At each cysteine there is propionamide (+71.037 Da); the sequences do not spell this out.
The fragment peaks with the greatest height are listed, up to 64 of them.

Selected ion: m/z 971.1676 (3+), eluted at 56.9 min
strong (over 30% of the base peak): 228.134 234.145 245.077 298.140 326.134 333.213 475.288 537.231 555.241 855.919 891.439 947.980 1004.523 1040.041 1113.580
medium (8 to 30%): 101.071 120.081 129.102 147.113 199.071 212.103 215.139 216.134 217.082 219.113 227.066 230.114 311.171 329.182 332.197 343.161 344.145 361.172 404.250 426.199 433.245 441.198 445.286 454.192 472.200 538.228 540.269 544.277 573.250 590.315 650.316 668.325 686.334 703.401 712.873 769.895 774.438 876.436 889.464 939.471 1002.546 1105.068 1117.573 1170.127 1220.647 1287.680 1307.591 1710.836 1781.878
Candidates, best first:
1) EDVQTLFALLAGDNHGLDIDALDAAVSK - high
Molecular formula: C127H203N33O45
Precursor mass error: +6.8 ppm
Matched intensity: 87%
Bonds covered: 24 of 27
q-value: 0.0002
Measured neutral mass: 2910.481 Da
Marked peaks: 147.113 = y1 | 234.145 = y2 | 333.213 = y3 | 404.250 = y4 | 475.288 = y5 | 590.315 = y6 | 703.401 = y7 | 774.438 = y8 | 889.464 = y9 | 1002.546 = y10 | 1117.573 = y11 | 1287.680 = y13 | 712.873 = y14++ | 769.895 = y15++ | 1710.836 = y17 | 855.919 = y17++ | 1781.878 = y18 | 891.439 = y18++ | 947.980 = y19++ | 1004.523 = y20++ | 1040.041 = y21++ | 1113.580 = y22++ | 1170.127 = y23++ | 1220.647 = y24++ | 245.077 = b2 | 344.145 = b3 | 472.200 = b4 | 573.250 = b5 | 686.334 = b6 | 129.102 = y1-H2O | 216.134 = y2-H2O | 939.471 = y19-NH3++ | 1105.068 = y22-NH3++ | 227.066 = b2-H2O | 326.134 = b3-H2O | 454.192 = b4-H2O | 555.241 = b5-H2O | 668.325 = b6-H2O | 217.082 = a2 | 212.103 = int. QT-H2O | 215.139 = int. TL | 219.113 = int. FA | 228.134 = int. VQ | 230.114 = int. QT | 311.171 = int. VQT-H2O | 329.182 = int. VQT | 332.197 = int. LFA | 343.161 = int. DVQ | 433.245 = int. TLFA | 101.071 = imm. Q | 120.081 = imm. F

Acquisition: The enzyme used for digestion was trypsin. Data acquired on Q Exactive.